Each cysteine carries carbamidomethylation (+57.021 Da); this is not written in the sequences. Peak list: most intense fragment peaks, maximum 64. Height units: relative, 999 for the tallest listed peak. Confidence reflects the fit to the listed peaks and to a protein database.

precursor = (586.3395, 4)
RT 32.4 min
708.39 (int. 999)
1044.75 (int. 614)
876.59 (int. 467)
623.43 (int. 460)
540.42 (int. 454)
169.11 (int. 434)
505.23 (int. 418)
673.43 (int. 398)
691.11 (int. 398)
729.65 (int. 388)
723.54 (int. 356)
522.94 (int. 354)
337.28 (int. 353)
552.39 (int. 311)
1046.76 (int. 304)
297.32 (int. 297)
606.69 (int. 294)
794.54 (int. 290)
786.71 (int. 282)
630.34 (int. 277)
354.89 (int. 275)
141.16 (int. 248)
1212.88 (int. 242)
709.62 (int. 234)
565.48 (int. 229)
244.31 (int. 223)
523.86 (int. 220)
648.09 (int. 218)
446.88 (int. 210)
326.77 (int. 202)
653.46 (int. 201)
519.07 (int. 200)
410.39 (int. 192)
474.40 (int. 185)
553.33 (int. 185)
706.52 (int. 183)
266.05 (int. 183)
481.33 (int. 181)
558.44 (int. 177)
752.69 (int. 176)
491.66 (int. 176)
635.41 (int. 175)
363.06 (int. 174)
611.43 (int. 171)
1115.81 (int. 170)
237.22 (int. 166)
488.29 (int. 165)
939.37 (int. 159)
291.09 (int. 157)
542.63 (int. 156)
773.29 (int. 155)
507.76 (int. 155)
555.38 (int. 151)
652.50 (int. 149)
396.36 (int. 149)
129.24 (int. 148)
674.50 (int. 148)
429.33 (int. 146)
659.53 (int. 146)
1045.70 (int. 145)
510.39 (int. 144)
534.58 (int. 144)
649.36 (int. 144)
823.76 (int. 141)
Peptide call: unassigned
Precursor neutral mass: 2341.329 Da

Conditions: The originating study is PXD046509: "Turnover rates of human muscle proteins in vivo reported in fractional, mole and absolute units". The sample was obtained from Homo sapiens. Muscle homogenised in Triton buffer, soluble fraction FASP trypsin digested, spiked with yeast ADH1; nanoLC C18 90 min gradient, data-dependent HCD MS/MS on Orbitrap Fusion. Sample conditions: material: vastus lateralis muscle; clinical group: healthy, physically active; treatment: daily deuterium oxide (D2O) intake; time: day 8 of D2O intake. The proteins were cleaved with trypsin. Acquired on Q Exactive HF with HCD. Fragment masses are of low resolution, good to about 0.5 m/z.